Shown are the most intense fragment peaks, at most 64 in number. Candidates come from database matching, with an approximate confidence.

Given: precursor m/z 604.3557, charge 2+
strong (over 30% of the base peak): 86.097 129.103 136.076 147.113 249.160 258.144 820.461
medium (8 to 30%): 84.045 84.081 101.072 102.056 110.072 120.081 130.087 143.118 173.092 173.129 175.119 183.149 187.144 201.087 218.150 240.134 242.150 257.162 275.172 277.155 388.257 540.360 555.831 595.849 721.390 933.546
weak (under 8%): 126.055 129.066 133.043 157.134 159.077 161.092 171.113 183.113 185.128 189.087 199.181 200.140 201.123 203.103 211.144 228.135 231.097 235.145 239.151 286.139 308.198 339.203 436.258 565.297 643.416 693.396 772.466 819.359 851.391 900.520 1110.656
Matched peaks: 84.045 = immonium E-H2O | 84.081 = immonium K-NH3 | 86.097 = immonium L/I | 101.072 = immonium Q | 102.056 = immonium E | 129.103 = y1-H2O | 130.087 = y1-NH3 | 147.113 = y1 | 183.149 = internal-PL-CO | 211.144 = internal-PL | 242.150 = internal-LQ | 257.162 = y2-H2O | 258.144 = y2-NH3 | 275.172 = y2 | 286.139 = internal-EGV | 308.198 = b3 | 339.203 = internal-PLQ | 388.257 = y3 | 436.258 = b4 | 555.831 = y10++ | 565.297 = b5 | 595.849 = precursor-NH3++ | 643.416 = y6 | 693.396 = a7 | 721.390 = b7 | 772.466 = y7 | 820.461 = b8 | 900.520 = y8 | 933.546 = b9 | 1110.656 = y10
Best candidate: PPLQEGVVIQK, confident
Formula: C55H94N14O16
Monoisotopic mass: 1206.6972 Da
Mass error: -0.3 ppm
Matched intensity: 63%
Cleavages seen: 8 of 10
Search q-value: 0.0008
Protein match: Peptidase S1 and S6, chymotrypsin/Hap (Esi_0158_0056, D8LG95)
Taxon: Ectocarpus siliculosus
Observed mass: 1206.697 Da
Order not fixed by the main ion series: P2-L3, G6-V7

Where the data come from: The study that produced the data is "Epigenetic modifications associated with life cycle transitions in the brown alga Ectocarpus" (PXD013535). Origin (species): Ectocarpus siliculosus. Sample conditions: strain: Ec32; material: histones from isolated nuclei; extract: acid-extracted histones, SDS-PAGE gel band, protease digest. Protein cleavage by trypsin. The spectra come from Q Exactive HF-X, and fragmentation was by HCD.